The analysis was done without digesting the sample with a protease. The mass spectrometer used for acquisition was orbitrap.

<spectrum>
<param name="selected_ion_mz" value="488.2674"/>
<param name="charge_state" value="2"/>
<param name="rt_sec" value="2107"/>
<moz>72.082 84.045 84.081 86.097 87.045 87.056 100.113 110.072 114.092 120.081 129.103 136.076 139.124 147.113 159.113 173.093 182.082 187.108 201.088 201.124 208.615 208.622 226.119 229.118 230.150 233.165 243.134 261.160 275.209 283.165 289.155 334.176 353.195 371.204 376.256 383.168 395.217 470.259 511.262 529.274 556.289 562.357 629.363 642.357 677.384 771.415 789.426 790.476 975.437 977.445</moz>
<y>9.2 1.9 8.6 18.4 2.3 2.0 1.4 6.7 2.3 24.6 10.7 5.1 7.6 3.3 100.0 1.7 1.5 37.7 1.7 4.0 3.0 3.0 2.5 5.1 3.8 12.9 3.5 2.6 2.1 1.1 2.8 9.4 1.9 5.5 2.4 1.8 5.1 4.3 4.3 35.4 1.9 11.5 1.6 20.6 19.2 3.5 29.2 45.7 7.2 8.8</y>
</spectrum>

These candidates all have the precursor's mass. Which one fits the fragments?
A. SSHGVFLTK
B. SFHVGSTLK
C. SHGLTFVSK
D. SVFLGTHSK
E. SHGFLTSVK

Answer: D

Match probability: 99%
Peak assignments: 72.082 -> immonium V; 84.081 -> immonium K-17; 86.097 -> immonium L/I; 110.072 -> immonium H; 120.081 -> immonium F; 129.103 -> y1-18; 147.113 -> y1; 159.113 -> a2; 187.108 -> b2; 233.165 -> int. FL-28; 261.160 -> int. FL; 334.176 -> b3; 353.195 -> y3-18; 371.204 -> y3; 383.168 -> int. GTHS; 395.217 -> y7(2+); 511.262 -> y5-18; 529.274 -> y5; 642.357 -> y6; 771.415 -> y7-18; 789.426 -> y7